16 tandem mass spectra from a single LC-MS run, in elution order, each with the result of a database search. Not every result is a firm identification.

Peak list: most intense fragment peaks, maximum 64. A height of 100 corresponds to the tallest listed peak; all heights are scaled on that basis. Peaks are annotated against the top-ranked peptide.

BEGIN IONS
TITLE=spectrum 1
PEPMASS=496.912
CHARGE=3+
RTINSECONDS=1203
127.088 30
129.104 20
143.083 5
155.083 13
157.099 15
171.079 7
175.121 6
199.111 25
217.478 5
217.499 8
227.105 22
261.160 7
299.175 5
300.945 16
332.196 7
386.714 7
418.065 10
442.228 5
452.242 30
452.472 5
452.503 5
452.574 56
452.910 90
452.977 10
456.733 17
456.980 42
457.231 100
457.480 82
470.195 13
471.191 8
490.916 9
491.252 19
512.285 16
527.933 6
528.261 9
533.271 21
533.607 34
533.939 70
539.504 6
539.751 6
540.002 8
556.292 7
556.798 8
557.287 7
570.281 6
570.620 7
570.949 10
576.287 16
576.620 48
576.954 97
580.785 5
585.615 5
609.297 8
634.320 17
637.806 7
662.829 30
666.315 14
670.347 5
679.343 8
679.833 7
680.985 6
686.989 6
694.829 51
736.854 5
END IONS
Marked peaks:
- 261.160: y3 +GGK
- 332.196: y4 +A
- 580.785: y12(2+)
- 609.297: y13(2+) +G
- 637.806: y14(2+) +G
- 666.315: y15(2+) +G
- 694.829: y16(2+) +G
- 157.099: b2 +VG
- 634.320: y15-CH4SO(2+)
- 662.829: y16-CH4SO(2+)
- 129.104: a2
Shortlist:
  VGGGGGGRPDM(ox)AQAGGK with an M+1 precursor | 90%
Elemental formula: C58H98N22O22S; Calculated mass: 1486.6947 Da

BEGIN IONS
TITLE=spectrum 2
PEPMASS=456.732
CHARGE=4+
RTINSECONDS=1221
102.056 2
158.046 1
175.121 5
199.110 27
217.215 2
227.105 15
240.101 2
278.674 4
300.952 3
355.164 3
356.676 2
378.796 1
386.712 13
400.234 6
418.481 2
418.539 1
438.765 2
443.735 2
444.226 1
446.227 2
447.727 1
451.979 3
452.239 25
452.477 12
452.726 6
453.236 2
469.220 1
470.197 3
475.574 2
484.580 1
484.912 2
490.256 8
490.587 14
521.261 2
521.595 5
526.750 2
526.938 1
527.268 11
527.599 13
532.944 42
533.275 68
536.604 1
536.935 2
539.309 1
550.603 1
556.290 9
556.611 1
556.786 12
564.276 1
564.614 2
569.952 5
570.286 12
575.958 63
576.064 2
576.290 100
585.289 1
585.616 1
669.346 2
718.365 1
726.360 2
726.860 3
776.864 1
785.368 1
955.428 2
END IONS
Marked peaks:
- 175.121: y1 +R
- 400.234: y3 +PQ
- 278.674: y4(2+) +R
- 386.712: y6(2+) +SE
- 444.226: y7(2+) +N(deam)
- 556.786: y9(2+) +PQ
- 490.587: y12(3+) +NSR
- 533.275: y13(3+) +Q
- 576.290: y14(3+) +E
- 227.105: b2 +PE
- 355.164: b3 +Q
- 356.676: b6(2+) +NSR
- 526.750: b9(2+) +PQN(deam)
- 550.603: b14(3+)
- 539.309: y4-NH3
- 669.346: y11-H2O(2+)
- 726.360: y12-H2O(2+)
- 726.860: y12-NH3(2+)
- 199.110: a2
- 452.477: p-NH3(4+)
- 102.056: immonium E
- 452.726: p-NH3(4+) M+1
Shortlist:
  PEQNSRPQN(deam)SERPQR | 55%
  PEQN(deam)SRPQNSERPQR | 25%
  PEQNSRPQNSERPQR with an M+1 precursor | 10%
  PEQNSRPQ(deam)NSERPQR | 5%

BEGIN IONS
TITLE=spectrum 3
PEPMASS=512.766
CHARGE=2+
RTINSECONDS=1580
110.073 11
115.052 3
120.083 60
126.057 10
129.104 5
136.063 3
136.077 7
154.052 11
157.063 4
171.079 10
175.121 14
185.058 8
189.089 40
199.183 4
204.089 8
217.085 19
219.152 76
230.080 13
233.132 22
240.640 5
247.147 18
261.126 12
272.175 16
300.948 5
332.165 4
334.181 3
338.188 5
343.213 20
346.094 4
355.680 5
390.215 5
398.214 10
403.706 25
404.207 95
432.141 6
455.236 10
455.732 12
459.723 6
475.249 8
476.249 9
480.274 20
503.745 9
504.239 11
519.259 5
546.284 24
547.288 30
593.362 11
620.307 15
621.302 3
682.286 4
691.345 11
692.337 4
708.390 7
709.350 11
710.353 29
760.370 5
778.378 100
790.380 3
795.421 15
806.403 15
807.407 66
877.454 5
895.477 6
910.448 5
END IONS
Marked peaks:
- 175.121: y1 +R
- 272.175: y2 +P
- 343.213: y3 +A
- 480.274: y4 +H
- 240.640: y4(2+)
- 593.362: y5 +L
- 708.390: y6 +D
- 795.421: y7 +S
- 398.214: y7(2+)
- 910.448: y8 +N(deam)
- 455.732: y8(2+)
- 230.080: b2 +NN(deam)
- 432.141: b4 +SD
- 682.286: b6 +LH
- 503.745: p-H2O(2+)
- 504.239: p-NH3(2+)
- 110.073: immonium H
Shortlist:
  NN(deam)SDLHAPR | 85%
  N(deam)NSDLHAPR | 5%
Elemental formula: C41H65N15O16; Calculated mass: 1023.4734 Da

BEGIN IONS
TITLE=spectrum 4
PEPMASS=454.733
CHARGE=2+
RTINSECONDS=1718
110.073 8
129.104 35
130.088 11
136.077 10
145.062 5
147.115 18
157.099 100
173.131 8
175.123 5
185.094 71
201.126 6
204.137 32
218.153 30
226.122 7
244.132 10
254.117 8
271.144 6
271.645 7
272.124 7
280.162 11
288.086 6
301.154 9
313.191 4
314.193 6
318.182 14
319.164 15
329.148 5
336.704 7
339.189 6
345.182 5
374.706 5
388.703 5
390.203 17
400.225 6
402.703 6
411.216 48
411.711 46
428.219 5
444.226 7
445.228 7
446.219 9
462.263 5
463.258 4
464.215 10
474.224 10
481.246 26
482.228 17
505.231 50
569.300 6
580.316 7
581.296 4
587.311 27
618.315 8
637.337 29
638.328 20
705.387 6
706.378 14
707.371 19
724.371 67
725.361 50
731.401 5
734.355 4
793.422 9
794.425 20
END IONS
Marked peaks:
- 147.115: y1 +K
- 204.137: y2 +G
- 318.182: y3 +N
- 481.246: y4 +Y
- 580.316: y5 +V
- 637.337: y6 +G
- 724.371: y7 +S
- 411.216: y8(2+) +P
- 185.094: b2 +SP
- 272.124: b3 +S
- 329.148: b4 +G
- 428.219: b5 +V
- 129.104: y1-H2O
- 130.088: y1-NH3
- 301.154: y3-NH3
- 464.215: y4-NH3
- 402.703: y8-NH3(2+)
- 254.117: b3-H2O
- 157.099: a2
- 244.132: a3
- 400.225: a5
- 446.219: p-NH3(2+)
- 145.062: SG internal
- 136.077: immonium Y
Shortlist:
  SPSGVYNGK | 99%
Elemental formula: C39H61N11O14; Calculated mass: 907.4399 Da; Organism: Leuconostoc gelidum; Termini: one end was not made by the enzyme

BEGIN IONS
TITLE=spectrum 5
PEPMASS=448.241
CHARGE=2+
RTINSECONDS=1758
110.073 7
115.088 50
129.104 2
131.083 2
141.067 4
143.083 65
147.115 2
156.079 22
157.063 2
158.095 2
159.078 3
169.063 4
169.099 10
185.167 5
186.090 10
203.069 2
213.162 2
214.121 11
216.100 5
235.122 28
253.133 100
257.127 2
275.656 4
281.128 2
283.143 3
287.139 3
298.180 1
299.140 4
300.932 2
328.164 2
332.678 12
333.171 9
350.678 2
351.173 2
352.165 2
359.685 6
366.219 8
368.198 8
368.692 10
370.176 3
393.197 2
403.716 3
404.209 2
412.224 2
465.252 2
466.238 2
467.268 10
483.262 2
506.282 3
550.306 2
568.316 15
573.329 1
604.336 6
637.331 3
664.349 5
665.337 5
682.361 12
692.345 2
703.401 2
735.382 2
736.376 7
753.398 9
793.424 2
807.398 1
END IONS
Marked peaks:
- 156.079: y1 +H
- 253.133: y2 +P
- 366.219: y3 +L
- 467.268: y4 +T
- 568.316: y5 +T
- 682.361: y6 +N
- 753.398: y7 +A
- 143.083: b2 +AA
- 214.121: b3 +A
- 328.164: b4 +N
- 235.122: y2-H2O
- 550.306: y5-H2O
- 275.656: y5-H2O(2+)
- 664.349: y6-H2O
- 665.337: y6-NH3
- 332.678: y6-H2O(2+)
- 333.171: y6-NH3(2+)
- 735.382: y7-H2O
- 736.376: y7-NH3
- 368.198: y7-H2O(2+)
- 368.692: y7-NH3(2+)
- 403.716: y8-H2O(2+)
- 404.209: y8-NH3(2+)
- 115.088: a2
- 158.095: AN-CO internal
- 186.090: AN internal
- 216.100: NT internal
- 257.127: AAN internal
- 287.139: ANT internal
- 110.073: immonium H
Shortlist:
  AAANTTLPH | 99%
Elemental formula: C38H62N12O13; Calculated mass: 894.4559 Da; Termini: one end was not made by the enzyme

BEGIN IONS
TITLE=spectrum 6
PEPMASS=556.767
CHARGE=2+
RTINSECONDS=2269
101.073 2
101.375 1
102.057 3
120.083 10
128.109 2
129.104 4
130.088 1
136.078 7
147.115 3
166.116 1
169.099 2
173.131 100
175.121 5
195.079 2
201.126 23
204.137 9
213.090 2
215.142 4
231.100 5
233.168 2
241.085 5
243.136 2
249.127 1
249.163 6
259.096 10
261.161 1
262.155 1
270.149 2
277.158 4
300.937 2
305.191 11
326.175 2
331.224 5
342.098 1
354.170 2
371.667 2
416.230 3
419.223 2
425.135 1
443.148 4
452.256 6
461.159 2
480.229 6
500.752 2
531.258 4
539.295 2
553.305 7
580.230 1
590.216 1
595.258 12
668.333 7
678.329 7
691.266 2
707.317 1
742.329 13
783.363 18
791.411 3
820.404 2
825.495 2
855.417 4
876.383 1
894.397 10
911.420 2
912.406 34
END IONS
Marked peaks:
- 147.115: y1 +K
- 204.137: y2 +G
- 452.256: y4 +FT
- 553.305: y5 +T
- 277.158: y5(2+)
- 668.333: y6 +D
- 783.363: y7 +D
- 912.406: y8 +Q(deam)
- 201.126: b2 +SL
- 129.104: y1-H2O
- 130.088: y1-NH3
- 894.397: y8-H2O
- 173.131: a2
- 215.142: LQ(deam)-CO internal
- 243.136: LQ(deam) internal
- 249.127: TF internal
- 461.159: Q(deam)DDT internal
- 120.083: immonium F
Shortlist:
  SLQ(deam)DDTFTGK | 99%
Elemental formula: C47H73N11O20; Calculated mass: 1111.5033 Da; Organism: Leuconostoc gelidum

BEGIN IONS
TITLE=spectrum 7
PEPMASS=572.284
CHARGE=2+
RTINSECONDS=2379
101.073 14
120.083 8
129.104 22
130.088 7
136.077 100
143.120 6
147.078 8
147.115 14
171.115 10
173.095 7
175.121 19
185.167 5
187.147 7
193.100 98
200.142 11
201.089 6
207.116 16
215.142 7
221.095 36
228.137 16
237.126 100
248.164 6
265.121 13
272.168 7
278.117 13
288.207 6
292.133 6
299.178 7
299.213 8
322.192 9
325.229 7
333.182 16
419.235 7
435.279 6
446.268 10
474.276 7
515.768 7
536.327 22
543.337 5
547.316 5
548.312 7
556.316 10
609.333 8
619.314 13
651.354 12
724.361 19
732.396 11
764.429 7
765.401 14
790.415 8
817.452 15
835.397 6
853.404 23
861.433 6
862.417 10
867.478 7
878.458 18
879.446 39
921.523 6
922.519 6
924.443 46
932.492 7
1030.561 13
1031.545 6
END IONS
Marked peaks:
- 175.121: y1 +R
- 322.192: y2 +F
- 435.279: y3 +I
- 536.327: y4 +T
- 651.354: y5 +N(deam)
- 765.401: y6 +N
- 879.446: y7 +N
- 265.121: b2 +TY
- 861.433: y7-H2O
- 862.417: y7-NH3
- 237.126: a2
- 120.083: immonium F
- 136.077: immonium Y
Shortlist:
  TYNNN(deam)TIFR | 95%
Elemental formula: C50H74N14O17; Calculated mass: 1142.5356 Da

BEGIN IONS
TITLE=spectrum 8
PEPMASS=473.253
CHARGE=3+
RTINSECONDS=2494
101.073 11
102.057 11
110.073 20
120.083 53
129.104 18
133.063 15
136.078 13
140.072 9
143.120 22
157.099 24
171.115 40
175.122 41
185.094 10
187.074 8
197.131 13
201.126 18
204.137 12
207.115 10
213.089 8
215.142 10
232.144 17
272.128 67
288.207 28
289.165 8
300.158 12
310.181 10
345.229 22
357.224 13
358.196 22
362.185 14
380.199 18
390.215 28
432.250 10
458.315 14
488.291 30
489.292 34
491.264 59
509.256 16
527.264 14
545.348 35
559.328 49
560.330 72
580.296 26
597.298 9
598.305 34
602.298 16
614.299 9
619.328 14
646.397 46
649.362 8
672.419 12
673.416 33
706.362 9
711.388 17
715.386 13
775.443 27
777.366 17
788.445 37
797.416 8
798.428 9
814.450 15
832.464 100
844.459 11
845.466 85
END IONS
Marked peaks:
- 175.122: y1 +R
- 289.165: y2 +N
- 390.215: y3 +T
- 491.264: y4 +T
- 619.328: y5 +Q
- 706.362: y6 +S
- 380.199: b3 +EIH
- 527.264: b4 +F
- 598.305: b5 +A
- 711.388: b6 +L
- 798.428: b7 +S
- 602.298: y5-NH3
- 362.185: b3-H2O
- 509.256: b4-H2O
- 580.296: b5-H2O
- 102.057: a1
- 215.142: a2
- 101.073: immonium Q
- 110.073: immonium H
- 120.083: immonium F
Shortlist:
  EIHFALSQTTNR with an M+1 precursor | 99%
Elemental formula: C61H97N19O20; Calculated mass: 1415.7157 Da

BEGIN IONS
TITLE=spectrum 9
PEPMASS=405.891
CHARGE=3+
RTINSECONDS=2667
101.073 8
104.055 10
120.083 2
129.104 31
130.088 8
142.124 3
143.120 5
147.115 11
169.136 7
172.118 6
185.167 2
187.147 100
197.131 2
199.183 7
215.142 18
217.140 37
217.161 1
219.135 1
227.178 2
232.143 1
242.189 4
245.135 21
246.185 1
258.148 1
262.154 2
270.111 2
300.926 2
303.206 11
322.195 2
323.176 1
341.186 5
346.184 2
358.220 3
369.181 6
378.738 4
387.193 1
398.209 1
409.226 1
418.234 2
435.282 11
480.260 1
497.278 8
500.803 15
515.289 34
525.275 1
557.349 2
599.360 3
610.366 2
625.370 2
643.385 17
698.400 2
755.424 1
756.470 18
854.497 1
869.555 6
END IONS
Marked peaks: none
Shortlist: no reliable match

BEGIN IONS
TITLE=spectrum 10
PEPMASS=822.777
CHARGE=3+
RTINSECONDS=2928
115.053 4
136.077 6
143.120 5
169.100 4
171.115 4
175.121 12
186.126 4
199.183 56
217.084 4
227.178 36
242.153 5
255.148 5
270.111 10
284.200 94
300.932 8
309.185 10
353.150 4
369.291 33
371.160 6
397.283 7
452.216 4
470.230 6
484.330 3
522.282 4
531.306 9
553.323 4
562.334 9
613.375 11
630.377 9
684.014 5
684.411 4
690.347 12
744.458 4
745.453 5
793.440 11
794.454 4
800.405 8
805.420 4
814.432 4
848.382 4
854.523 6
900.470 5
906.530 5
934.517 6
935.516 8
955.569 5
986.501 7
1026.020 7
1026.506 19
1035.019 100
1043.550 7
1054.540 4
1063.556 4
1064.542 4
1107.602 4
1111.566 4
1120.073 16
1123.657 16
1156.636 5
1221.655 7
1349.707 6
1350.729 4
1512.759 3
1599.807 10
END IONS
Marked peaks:
- 175.121: y1 +R
- 531.306: y4 +NNK
- 630.377: y5 +V
- 793.440: y6 +Y
- 906.530: y7 +L
- 1107.602: y9 +SN
- 1221.655: y10 +N
- 1349.707: y11 +Q
- 1599.807: y13 +SY
- 800.405: y13(2+)
- 900.470: y15(2+) +TV
- 986.501: y17(2+) +GD
- 1035.019: y18(2+) +P
- 1120.073: y20(2+) +GL
- 227.178: b2 +II
- 284.200: b3 +G
- 397.283: b4 +L
- 1026.020: y18-H2O(2+)
- 1026.506: y18-NH3(2+)
- 1111.566: y20-NH3(2+)
- 199.183: a2
- 369.291: a4
- 143.120: IG-CO internal
- 171.115: IG internal
- 217.084: DT internal
- 270.111: PGD internal
- 371.160: PGDT internal
- 470.230: PGDTV internal
- 136.077: immonium Y
Shortlist:
  IIGLPGDTVSYQNSNLYVNNKR with an M+1 precursor | 99%
Elemental formula: C108H173N31O35; Calculated mass: 2464.2710 Da; Organism: Leuconostoc gasicomitatum

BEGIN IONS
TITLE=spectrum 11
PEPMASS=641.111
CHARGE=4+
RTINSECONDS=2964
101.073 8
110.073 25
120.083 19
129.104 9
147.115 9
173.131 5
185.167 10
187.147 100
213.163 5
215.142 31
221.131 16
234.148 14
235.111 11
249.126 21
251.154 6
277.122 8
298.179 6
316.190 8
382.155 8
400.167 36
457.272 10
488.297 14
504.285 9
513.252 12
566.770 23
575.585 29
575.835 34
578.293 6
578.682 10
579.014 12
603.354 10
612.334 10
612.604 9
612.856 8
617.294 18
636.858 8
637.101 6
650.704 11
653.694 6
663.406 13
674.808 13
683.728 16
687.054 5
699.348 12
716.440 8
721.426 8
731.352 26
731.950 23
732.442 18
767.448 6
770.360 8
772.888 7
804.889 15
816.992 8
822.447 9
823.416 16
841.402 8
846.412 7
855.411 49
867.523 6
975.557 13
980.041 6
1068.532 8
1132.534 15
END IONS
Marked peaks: none
Shortlist: unidentified

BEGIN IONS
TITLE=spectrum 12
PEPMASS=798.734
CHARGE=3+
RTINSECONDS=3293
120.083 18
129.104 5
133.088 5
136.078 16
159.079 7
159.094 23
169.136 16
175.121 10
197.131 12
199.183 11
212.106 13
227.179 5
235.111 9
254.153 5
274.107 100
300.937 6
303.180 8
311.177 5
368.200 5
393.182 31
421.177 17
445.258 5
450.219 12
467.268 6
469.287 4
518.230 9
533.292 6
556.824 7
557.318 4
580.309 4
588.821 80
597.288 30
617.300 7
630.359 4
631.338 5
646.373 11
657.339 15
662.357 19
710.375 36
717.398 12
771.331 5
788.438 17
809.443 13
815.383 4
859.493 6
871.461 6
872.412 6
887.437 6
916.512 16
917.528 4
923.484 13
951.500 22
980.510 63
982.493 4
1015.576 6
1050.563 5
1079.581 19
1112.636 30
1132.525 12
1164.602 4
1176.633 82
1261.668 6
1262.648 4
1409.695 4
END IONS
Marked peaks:
- 175.121: y1 +R
- 717.398: y6
- 788.438: y7 +A
- 951.500: y8 +Y
- 1050.563: y9 +V
- 1261.668: y11 +PN
- 631.338: y11(2+)
- 815.383: b7
- 872.412: b8 +G
- 1132.525: b10 +PY
- 120.083: immonium F
- 136.078: immonium Y
Shortlist:
  KDGGFYFGPYPNVYAAQETLR with an M+1 precursor | 90%
Elemental formula: C112H157N27O32; Calculated mass: 2392.1488 Da

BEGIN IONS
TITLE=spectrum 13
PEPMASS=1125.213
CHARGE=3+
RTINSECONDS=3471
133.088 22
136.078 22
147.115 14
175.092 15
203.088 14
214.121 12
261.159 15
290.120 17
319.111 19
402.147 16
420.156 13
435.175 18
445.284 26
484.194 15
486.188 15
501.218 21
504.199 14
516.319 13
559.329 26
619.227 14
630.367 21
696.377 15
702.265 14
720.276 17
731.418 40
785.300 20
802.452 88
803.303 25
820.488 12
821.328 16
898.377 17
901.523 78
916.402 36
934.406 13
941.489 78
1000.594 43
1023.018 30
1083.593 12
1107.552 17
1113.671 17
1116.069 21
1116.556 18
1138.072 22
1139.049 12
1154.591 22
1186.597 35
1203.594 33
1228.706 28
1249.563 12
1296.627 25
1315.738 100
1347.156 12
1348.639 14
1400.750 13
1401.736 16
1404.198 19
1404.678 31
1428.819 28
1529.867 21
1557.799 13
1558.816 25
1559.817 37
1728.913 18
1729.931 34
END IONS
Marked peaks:
- 1186.597: y10
- 941.489: y17(2+)
- 1023.018: y18(2+) +Y
- 1138.072: y20(2+) +TE
- 1203.594: y21(2+) +M
- 1296.627: y22(2+) +W
- 1347.156: y23(2+) +T
- 1404.198: y24(2+) +N
- 203.088: b2 +AM
- 290.120: b3 +S
- 435.175: b4-H2O
- 1348.639: b24-NH3(2+)
- 175.092: a2
- 136.078: immonium Y
Shortlist:
  AMSYINTWMTEYPGPSQTKPSLNDEWGIR with an M+1 precursor | 85%
  AMSYIN(deam)TWMTEYPGPSQTKPSLNDEWGIR | 5%
Deamidation and a 13C precursor both add about 1 Da.
Elemental formula: C150H222N38O47S2; Calculated mass: 3371.5591 Da; Organism: Leuconostoc gasicomitatum

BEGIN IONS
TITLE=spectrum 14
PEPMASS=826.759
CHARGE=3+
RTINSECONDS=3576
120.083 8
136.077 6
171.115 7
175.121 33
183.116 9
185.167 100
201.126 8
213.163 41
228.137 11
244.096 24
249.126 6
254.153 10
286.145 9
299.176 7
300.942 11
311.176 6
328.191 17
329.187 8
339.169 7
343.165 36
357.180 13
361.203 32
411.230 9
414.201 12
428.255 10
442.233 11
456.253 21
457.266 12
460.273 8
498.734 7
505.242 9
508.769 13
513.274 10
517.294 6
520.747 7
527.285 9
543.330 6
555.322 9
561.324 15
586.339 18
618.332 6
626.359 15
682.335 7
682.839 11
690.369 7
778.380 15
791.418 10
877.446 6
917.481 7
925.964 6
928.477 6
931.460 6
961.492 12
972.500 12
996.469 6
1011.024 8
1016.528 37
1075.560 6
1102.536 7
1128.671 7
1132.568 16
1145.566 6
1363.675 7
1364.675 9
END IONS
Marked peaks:
- 175.121: y1 +R
- 505.242: y5
- 618.332: y6 +I
- 917.481: y9 +GEI
- 1363.675: y13
- 682.335: y13(2+)
- 928.477: b9
- 136.077: immonium Y
- 682.839: y13(2+) M+1
- 1364.675: y13 M+1
Shortlist:
  EDVVVSADLLAPEGYGEIIGGSER with an M+3 precursor | 65%

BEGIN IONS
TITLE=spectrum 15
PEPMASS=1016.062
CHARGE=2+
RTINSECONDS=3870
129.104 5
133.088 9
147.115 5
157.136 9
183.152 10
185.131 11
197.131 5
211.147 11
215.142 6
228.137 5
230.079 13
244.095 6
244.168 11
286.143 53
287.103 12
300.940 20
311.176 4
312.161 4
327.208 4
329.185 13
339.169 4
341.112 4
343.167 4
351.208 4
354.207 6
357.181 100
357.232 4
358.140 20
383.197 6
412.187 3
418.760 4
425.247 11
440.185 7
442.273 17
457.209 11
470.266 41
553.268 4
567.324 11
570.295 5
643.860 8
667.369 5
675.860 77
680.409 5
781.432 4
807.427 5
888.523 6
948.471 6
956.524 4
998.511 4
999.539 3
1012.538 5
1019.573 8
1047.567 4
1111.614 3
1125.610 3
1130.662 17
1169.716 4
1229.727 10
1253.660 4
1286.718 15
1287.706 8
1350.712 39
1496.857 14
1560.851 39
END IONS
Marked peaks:
- 147.115: y1 +K
- 1253.660: y11
- 1350.712: y12 +P
- 675.860: y12(2+)
- 1560.851: y14 +PI
- 286.143: b3 +GDL
- 357.181: b4 +A
- 470.266: b5 +I
- 567.324: b6 +P
- 680.409: b7 +I
- 129.104: y1-H2O
- 570.295: y10-NH3(2+)
- 643.860: y12-CH4SO(2+)
- 1496.857: y14-CH4SO
- 339.169: b4-H2O
- 1286.718: b13-H2O
- 329.185: a4
- 442.273: a5
- 157.136: LA-CO internal
- 183.152: IP-CO internal
- 185.131: LA internal
- 197.131: LT-H2O internal
- 211.147: IP internal
- 215.142: LT internal
Shortlist:
  GDLAIPIPPLTESAFLM(ox)TK with an M+1 precursor | 90%
Elemental formula: C93H152N20O28S; Calculated mass: 2029.0806 Da; Organism: Leuconostoc gasicomitatum

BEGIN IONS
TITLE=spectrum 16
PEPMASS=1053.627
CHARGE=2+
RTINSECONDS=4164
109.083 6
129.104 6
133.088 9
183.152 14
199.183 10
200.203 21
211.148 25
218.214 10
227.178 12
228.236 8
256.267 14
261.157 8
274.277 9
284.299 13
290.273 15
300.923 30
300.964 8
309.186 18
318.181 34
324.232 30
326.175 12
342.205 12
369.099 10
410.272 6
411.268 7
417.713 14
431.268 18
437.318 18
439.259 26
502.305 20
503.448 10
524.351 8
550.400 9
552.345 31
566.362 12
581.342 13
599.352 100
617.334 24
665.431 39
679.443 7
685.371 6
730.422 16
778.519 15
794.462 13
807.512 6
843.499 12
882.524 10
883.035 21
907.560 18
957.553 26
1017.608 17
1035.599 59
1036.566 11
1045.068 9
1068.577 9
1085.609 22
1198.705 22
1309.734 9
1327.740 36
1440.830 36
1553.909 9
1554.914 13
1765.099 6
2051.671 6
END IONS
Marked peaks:
- 261.157: y2 +NK
- 318.181: y3 +G
- 431.268: y4 +L
- 502.305: y5 +A
- 617.334: y6 +D
- 730.422: y7 +I
- 843.499: y8 +L
- 957.553: y9 +N
- 1085.609: y10 +Q
- 1198.705: y11 +L
- 1327.740: y12 +E
- 1440.830: y13 +L
- 1553.909: y14 +L
- 882.524: y16(2+) +PL
- 227.178: b2 +LL
- 342.205: b3 +D
- 439.259: b4 +P
- 552.345: b5 +L
- 665.431: b6 +L
- 778.519: b7 +L
- 907.560: b8 +E
- 129.104: y1-H2O
- 1068.577: y10-NH3
- 1309.734: y12-H2O
- 199.183: a2
- 411.268: a4
- 524.351: a5
- 183.152: PL-CO internal
- 211.148: PL internal
- 324.232: PLL internal
- 326.175: LDP internal
- 437.318: PLLL internal
- 566.362: PLLLE internal
- 679.443: PLLLEL internal
- 1554.914: y14 M+1
Shortlist:
  LLDPLLLELQNLIDALGNK with an M+1 precursor | 99%
Elemental formula: C96H165N23O29; Calculated mass: 2104.2144 Da

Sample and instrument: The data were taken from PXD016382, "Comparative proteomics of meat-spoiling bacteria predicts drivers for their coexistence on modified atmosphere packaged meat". Proteins were subjected to digestion with trypsin. Recorded with HCD fragmentation (instrument: Q Exactive HF-X).